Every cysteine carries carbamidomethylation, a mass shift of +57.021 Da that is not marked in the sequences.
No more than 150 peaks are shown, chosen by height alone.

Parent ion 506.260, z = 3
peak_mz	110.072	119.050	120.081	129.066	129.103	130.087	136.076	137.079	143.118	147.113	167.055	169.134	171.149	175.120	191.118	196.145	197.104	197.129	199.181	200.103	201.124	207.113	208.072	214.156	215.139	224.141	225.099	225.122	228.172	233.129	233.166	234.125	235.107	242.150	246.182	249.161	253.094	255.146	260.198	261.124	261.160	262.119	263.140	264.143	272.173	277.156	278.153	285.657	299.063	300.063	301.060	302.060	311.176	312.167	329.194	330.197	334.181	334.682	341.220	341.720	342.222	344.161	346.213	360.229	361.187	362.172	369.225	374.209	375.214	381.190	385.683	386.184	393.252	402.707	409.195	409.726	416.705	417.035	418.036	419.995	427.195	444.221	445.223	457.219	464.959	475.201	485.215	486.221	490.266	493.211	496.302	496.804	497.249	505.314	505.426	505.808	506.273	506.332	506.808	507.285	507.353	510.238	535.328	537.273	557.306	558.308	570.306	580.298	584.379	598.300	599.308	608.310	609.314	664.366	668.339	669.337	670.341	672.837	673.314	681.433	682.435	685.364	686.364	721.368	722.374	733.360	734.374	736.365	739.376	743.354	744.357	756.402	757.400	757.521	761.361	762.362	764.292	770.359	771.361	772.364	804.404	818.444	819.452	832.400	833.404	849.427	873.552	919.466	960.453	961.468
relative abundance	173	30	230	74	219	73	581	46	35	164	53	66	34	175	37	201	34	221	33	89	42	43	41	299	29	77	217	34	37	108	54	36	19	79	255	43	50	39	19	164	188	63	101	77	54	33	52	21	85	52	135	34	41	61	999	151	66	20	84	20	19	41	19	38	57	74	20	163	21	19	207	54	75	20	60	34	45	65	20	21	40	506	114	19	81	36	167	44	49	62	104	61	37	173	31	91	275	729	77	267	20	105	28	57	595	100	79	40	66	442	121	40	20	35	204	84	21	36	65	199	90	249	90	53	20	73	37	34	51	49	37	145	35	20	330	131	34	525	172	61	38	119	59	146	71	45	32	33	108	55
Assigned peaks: 175.120 y1+, 272.173 y2+, 329.194 y3+, 444.221 y4+, 557.306 y5+, 685.364 y6+, 756.402 y7+, 919.466 y8+, 225.099 b2+, 485.215 b4+, 598.300 b5+, 761.361 b6+, 381.190 b6++, 832.400 b7+, 416.705 b7++, 960.453 b8+, 537.273 b9++, 255.146 y2-NH3+, 312.167 y3-NH3+, 427.195 y4-NH3+, 668.339 y6-NH3+, 334.181 y6-H2O++, 739.376 y7-NH3+, 743.354 b6-H2O+, 197.104 a2+, 457.219 a4+, 570.306 a5+, 804.404 a7+, 200.103 int AQ, 207.113 int YA-CO, 214.156 int QL-CO, 233.129 int PY-CO, 235.107 int YA, 242.150 int QL, 249.161 int YL-CO, 261.124 int PY, 277.156 int YL, 374.209 int PYL, 608.310 int PYLYA, 736.365 int PYLYAQ, 110.072 immonium H, 136.076 immonium Y, 137.079 immonium Y 13C, 330.197 y3+ 13C, 334.682 y6-H2O++ 13C, 375.214 int PYL 13C, 445.223 y4+ 13C, 486.221 b4+ 13C, 558.308 y5+ 13C, 599.308 b5+ 13C, 609.314 int PYLYA 13C, 669.337 y6-NH3+ 13C, 670.341 y6-NH3+ 13C2, 686.364 y6+ 13C, 744.357 b6-H2O+ 13C, 757.400 y7+ 13C, 762.362 b6+ 13C, 833.404 b7+ 13C
Match: SHPYLYAQLDGPR
Confidence in the match: secure, 99%
Runners-up: none in contention
Mods: none
Calculated mass: 1515.7470 Da
Share of listed intensity explained: 50%
Protein's organism: Homo sapiens
Measured neutral mass: 1515.758 Da

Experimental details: Sample from Homo sapiens. Dissociation method: HCD.